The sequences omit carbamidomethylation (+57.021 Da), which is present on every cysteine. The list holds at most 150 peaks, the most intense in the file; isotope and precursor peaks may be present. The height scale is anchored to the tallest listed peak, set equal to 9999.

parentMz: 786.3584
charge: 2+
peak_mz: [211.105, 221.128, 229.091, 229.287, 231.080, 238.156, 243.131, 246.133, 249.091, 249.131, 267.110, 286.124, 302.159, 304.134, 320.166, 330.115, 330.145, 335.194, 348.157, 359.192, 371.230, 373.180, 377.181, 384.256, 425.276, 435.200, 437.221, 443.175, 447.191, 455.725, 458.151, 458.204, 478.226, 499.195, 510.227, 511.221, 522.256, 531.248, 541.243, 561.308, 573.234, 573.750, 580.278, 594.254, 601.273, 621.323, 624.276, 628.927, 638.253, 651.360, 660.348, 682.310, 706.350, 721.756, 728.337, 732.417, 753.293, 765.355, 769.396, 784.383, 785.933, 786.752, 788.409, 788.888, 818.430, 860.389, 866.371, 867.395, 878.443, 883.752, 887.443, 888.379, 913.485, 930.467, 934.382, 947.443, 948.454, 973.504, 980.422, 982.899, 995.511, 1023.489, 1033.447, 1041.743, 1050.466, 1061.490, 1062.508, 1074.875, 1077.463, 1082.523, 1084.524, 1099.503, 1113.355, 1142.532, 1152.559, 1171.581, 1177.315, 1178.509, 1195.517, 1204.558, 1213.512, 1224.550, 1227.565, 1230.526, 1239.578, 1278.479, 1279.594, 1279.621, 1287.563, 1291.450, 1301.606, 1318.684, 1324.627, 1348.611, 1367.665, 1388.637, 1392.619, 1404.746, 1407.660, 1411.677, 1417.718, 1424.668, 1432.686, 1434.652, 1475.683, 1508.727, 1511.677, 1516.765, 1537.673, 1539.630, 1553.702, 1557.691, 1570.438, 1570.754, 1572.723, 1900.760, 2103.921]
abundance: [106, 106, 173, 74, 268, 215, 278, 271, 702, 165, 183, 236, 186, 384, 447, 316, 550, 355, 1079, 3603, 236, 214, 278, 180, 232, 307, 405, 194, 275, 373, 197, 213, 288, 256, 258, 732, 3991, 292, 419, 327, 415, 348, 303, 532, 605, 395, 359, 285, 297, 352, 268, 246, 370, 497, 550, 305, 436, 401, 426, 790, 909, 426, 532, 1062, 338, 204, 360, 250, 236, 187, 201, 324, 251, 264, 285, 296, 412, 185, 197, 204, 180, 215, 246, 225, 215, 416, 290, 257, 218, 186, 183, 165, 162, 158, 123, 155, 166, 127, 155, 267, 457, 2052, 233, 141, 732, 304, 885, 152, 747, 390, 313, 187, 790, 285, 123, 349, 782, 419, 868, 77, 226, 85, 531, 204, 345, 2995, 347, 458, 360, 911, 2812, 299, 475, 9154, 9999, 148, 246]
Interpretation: M(+15.99)TVYNYYVYPDK (prob. 99%)
Molecular formula: C74H102N14O22S
Monoisotopic mass: 1570.7014 Da
Share of listed intensity explained: 23%
Organism: Mus musculus
Termini: one end was not made by the enzyme
Order not fixed by the main ion series: P10-K12
Fragment matches: 231.080 = b2-H2O; 249.091 = b2; 320.166 = a3; 330.145 = b3-H2O; 348.157 = b3; 359.192 = y3; 377.181 = internal-VYN; 478.226 = internal-TVYN; 511.221 = b4; 522.256 = y4; 531.248 = y8 2+; 621.323 = y5; 784.383 = y6; 947.443 = y7; 1050.466 = b8; 1061.490 = y8; 1195.517 = b9-H2O; 1213.512 = b9; 1224.550 = y9; 1407.660 = y11-NH3; 1424.668 = y11

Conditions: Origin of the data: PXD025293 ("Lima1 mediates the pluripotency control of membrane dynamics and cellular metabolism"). The sample material stems from Mus musculus. Recorded for this sample: treatment: proximity-dependent biotinylation of Lima1 interactors; extract: anti-biotin antibody enrichment of biotinylated peptides. Peptides were generated by digestion with trypsin. The experiment used timsTOF Pro as its mass spectrometer. Charge deconvolution was applied to those fragments whose charge was readable.